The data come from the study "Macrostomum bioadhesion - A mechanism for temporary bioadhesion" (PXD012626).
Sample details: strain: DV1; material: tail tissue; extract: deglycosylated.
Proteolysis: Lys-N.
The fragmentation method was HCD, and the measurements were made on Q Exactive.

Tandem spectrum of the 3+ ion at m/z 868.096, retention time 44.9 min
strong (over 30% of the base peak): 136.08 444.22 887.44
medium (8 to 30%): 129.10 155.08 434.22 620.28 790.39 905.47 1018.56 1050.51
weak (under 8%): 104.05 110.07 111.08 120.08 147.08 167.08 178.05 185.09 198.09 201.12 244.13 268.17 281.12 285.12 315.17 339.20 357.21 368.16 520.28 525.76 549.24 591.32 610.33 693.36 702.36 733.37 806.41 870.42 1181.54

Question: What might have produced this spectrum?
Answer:
#1 KDLYANTVLSGGTTMYPGIADRMQ, 99%

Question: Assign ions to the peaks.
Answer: immonium M 104.05 | immonium Y 136.08 | y1 147.08 | int(PG) 155.08 | int(TV) 201.12 | b2 244.13 | int(PGI) 268.17 | int(NTV) 315.17 | b3-H2O 339.20 | b3 357.21 | y3 434.22 | y8^2 444.22 | b4 520.28 | y9^2 525.76 | y4 549.24 | b5 591.32 | int(PGIADR) 610.33 | y5 620.28 | b14-H2O^2 702.36 | y6 733.37 | y7 790.39 | b7 806.41 | y8-NH3 870.42 | y8 887.44 | b8 905.47 | b9 1018.56 | y9 1050.51 | y10 1181.54

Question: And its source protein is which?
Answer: Actin (A0A1I8FT65), residues 373 to 396 (not unique: other genes encoding it, 15).

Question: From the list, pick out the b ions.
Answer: b2, b3, b4, b5, b7, b8 and b9.

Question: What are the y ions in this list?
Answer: y1, y3, y4, y5, y6, y7, y8, y9 and y10.

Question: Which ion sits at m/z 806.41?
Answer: For m/z 806.41, the assignment is b7: the first 7 residues (KDLYANT), charge 1+.